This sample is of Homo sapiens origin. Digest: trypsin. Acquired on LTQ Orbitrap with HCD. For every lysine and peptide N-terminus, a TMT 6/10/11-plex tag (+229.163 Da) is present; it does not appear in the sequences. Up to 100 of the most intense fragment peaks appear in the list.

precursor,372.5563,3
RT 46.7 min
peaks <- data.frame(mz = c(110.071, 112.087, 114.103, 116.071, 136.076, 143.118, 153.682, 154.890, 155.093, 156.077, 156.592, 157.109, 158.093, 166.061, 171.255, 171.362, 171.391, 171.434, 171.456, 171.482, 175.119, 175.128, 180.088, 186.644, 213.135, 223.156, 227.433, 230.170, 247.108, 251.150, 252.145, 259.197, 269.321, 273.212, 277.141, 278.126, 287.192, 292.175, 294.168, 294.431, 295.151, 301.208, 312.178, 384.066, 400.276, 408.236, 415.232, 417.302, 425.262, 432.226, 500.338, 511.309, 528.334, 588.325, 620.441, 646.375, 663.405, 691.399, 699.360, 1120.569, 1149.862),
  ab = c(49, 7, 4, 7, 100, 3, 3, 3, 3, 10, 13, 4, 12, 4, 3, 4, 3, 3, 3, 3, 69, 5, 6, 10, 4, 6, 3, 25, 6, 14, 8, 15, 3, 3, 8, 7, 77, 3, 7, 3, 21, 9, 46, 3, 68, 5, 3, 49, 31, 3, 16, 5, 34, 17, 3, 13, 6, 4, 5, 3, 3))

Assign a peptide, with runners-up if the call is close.
GLQYLHR (confidence 99%)

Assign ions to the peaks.
mz,ion
110.071,Imm-H
112.087,Imm-R-NH3
136.076,Imm-Y
156.592,y2++
157.109,y1-H2O
158.093,y1-NH3
175.119,y1
213.135,y3++
223.156,internal LH-CO
230.170,tag ion
251.150,internal LH
259.197,a1
287.192,b1
294.168,y2-H2O
295.151,y2-NH3
312.178,y2
400.276,b2
408.236,y3-NH3
425.262,y3
500.338,a3
511.309,b3-NH3
528.334,b3
588.325,y4
663.405,a4
691.399,b4
699.360,y5-NH3

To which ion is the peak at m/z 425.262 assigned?
The ion y3 gives the peak at m/z 425.262; it corresponds to the last 3 residues (LHR), charge 1+.